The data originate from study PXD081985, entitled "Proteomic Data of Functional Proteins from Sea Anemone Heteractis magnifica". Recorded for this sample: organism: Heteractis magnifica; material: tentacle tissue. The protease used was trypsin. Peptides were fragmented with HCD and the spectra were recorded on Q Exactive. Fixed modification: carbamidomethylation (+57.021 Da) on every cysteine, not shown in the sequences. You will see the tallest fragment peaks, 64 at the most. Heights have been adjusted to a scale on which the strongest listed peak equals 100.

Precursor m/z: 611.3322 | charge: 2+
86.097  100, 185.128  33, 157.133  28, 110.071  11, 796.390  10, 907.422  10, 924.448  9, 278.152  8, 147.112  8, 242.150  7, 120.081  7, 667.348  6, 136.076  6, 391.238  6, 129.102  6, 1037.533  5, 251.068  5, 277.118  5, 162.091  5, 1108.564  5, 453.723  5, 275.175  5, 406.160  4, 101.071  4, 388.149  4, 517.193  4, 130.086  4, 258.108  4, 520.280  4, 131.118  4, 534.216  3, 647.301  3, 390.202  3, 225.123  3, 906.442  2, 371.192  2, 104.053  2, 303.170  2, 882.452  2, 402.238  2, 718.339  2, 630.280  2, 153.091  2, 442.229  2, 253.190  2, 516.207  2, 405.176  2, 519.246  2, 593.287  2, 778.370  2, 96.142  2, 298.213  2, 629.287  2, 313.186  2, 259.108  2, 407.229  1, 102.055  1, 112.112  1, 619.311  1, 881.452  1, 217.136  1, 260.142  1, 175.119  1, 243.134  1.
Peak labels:
- y(1), 147.112
- y(2), 278.152
- y(3), 391.238
- y(4), 520.280
- y(5), 667.348
- y(6), 796.390
- y(7), 924.448
- y(8), 1037.533
- y(9), 1108.564
- b(2), 185.128
- b(3), 298.213
- y(1)-18, 129.102
- y(1)-17, 130.086
- y(2)-18, 260.142
- y(7)-18, 906.442
- y(7)-17, 907.422
- y(7)-18^2+, 453.723
- a(2), 157.133
- int(EI-18), 225.123
- int(IQ), 242.150
- int(EI), 243.134
- int(QE), 258.108
- int(EF-18), 259.108
- int(EF), 277.118
- int(AIQ), 313.186
- int(IQE), 371.192
- int(EFE-18), 388.149
- int(FEI), 390.202
- int(QEF), 405.176
- int(EFE), 406.160
- int(AIQE), 442.229
- int(EFEI), 519.246
- int(QEFE), 534.216
- Imm-L/I, 86.097
- Imm-Q, 101.071
- Imm-E, 102.055
- Imm-M, 104.053
- Imm-F, 120.081
Peptide: LAIQEFEIMK
Confidence: high, 99%
Modified residues: none
Error: +1.9 ppm
Explained intensity: 81%
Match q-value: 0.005
Measured neutral mass: 1220.650 Da
Residues the ladder does not order: none